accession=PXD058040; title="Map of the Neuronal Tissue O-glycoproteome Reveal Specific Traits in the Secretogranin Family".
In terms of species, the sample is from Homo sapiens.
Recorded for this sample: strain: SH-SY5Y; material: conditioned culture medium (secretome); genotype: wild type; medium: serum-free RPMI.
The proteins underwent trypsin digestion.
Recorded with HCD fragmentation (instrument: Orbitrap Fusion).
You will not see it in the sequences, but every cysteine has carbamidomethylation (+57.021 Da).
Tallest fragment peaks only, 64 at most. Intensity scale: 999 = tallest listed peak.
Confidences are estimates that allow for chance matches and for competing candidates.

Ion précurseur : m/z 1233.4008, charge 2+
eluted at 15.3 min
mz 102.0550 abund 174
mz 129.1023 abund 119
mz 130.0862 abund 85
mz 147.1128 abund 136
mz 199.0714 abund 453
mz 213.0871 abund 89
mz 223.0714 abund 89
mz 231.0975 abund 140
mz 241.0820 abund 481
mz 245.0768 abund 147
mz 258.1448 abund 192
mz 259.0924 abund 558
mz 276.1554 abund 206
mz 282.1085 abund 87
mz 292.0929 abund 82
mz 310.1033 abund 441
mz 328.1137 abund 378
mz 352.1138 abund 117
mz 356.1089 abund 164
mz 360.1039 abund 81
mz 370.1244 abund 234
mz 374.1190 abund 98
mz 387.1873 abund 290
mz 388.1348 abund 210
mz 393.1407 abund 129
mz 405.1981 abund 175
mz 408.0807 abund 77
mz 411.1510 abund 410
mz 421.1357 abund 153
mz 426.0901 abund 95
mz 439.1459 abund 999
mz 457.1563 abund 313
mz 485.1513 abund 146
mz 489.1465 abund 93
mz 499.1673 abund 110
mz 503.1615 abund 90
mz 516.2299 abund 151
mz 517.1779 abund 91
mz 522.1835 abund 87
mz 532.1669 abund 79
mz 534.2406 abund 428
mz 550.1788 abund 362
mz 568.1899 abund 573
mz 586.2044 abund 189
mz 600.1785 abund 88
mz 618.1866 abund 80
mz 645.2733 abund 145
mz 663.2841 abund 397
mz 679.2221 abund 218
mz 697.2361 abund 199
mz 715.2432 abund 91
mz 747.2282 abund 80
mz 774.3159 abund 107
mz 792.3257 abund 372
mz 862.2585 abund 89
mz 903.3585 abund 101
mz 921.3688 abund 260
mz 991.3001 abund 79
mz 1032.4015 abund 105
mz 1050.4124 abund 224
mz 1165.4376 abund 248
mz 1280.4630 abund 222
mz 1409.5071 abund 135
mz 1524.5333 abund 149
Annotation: 147.11 (y1) | 276.16 (y2) | 405.20 (y3) | 534.24 (y4) | 663.28 (y5) | 792.33 (y6) | 921.37 (y7) | 1050.41 (y8) | 1165.44 (y9) | 1280.46 (y10) | 1409.51 (y11) | 1524.53 (y12) | 259.09 (b2) | 426.09 (b3) | 129.10 (y1-H2O) | 130.09 (y1-NH3) | 258.14 (y2-H2O) | 387.19 (y3-H2O) | 516.23 (y4-H2O) | 645.27 (y5-H2O) | 774.32 (y6-H2O) | 903.36 (y7-H2O) | 1032.40 (y8-H2O) | 241.08 (b2-H2O) | 328.11 (b3-H3PO4) | 408.08 (b3-H2O) | 457.16 (b4-H3PO4) | 586.20 (b5-H3PO4) | 715.24 (b6-H3PO4) | 102.06 (a1) | 231.10 (a2) | 245.08 (int. ED) | 356.11 (int. EED-H2O) | 360.10 (int. DED) | 370.12 (int. EEE-H2O) | 374.12 (int. EED) | 388.13 (int. EEE) | 489.15 (int. EDED) | 503.16 (int. EEED) | 517.18 (int. EEEE)
ID: EES(ph)EEEEDEDDEEEEEEEK (confidence 98%)
Formula: C91H133N20O58P | Theoretical neutral mass: 2464.7810 Da | Explained intensity: 60% | Backbone bonds with an ion: 14 of 18 | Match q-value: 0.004 | From protein: Protein DEK (DEK, P35659) | Observed mass: 2464.787 Da